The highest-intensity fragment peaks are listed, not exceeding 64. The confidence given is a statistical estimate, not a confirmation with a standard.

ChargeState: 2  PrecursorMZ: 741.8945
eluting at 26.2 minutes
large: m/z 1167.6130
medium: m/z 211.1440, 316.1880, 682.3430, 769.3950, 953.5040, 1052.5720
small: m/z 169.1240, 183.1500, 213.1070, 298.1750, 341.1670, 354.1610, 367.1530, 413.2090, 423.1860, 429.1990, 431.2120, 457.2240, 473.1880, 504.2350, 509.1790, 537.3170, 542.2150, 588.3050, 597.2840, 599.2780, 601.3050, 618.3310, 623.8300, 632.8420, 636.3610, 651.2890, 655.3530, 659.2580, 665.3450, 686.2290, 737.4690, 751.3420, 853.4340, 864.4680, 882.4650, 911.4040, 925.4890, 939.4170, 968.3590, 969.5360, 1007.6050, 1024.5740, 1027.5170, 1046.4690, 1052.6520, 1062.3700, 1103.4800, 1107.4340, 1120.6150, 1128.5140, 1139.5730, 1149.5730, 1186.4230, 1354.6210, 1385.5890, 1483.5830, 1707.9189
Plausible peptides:
  DLREPASIAVDPLS [99%]
Modified residues: none; Intensity explained: 59%; Protein's organism: Homo sapiens
Fragment matches:
  183.1500 int PL-CO
  211.1440 int PL
  298.1750 y3-H2O
  316.1880 y3
  413.2090 y4-H2O
  431.2120 y4
  601.3050 y6
  623.8300 b12-H2O(2+)
  632.8420 b12(2+)
  665.3450 b6-NH3
  682.3430 b6
  769.3950 b7
  864.4680 b8-H2O
  882.4650 b8
  953.5040 b9
  969.5360 y10
  1024.5740 a10
  1052.5720 b10
  1149.5730 b11-H2O
  1167.6130 b11

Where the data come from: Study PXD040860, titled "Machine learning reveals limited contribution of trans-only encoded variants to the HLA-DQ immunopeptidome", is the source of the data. The specimen is from Homo sapiens. The sample: run type: fraction series; strain: IHW09093; material: HLA-homozygous B lymphoblastoid cells; medium: RPMI with 15% fetal bovine serum and sodium pyruvate; extract: HLA-DQ-bound peptides (SPVL3 antibody affinity eluate); fraction: RP-HPLC fraction 22. The experiment did not involve protease digestion of the sample. Acquisition instrument: TripleTOF 5600.